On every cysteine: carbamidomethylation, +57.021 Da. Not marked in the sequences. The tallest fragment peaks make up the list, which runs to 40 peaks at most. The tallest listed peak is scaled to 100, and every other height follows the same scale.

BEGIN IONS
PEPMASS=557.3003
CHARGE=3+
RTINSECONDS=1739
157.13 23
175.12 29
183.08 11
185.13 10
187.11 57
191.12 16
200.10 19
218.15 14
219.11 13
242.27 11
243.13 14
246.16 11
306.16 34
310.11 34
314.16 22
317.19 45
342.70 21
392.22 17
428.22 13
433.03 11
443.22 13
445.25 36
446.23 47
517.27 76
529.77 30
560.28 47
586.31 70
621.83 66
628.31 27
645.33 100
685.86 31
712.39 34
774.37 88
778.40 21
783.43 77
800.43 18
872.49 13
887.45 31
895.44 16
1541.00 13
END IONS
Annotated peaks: 175.12: y1 +R, 246.16: y2 +A, 317.19: y3 +A, 446.23: y4 +E, 517.27: y5 +A, 645.33: y6 +Q, 774.37: y7 +E, 887.45: y8 +I, 200.10: b2 +AQ, 443.22: b4 +KD, 712.39: b7 +VGI, 783.43: b8 +A, 392.22: b8^2+, 428.22: y4-H2O, 628.31: y6-NH3, 314.16: y6-H2O^2+, 183.08: b2-NH3, 157.13: int. IA-CO, 185.13: int. IA, 243.13: int. IE
Hits:
1) AQKDVGIAIEQAEAAR (confidence 99%)
PTMs: none
Formula: C70H120N22O25
Precursor mass error: -0.3 ppm
Matched intensity: 55%
Cleavages seen: 11 of 15
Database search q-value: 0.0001
Protein: Spfh domain/band 7 family protein, putative (MSMEG_1517, A0QSL1)
Neutral mass: 1668.879 Da
Order not shown by the fragments: A1-Q2, K3-D4, V5-I7

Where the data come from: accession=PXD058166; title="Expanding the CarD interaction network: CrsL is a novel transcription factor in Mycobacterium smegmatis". Taxon: Mycolicibacterium smegmatis. Sample conditions: material: cells; genotype: ApeB-FLAG; treatment: anhydrotetracycline induction; dose: 10 ng/mL anhydrotetracycline; time: stationary phase (24 h); medium: Middlebrook 7H9 with 0.2% glycerol and 0.05% Tween 80; extract: anti-FLAG immunoprecipitation eluate. Proteolysis: trypsin. Fragmentation was carried out by HCD, with Orbitrap Fusion Lumos as the instrument.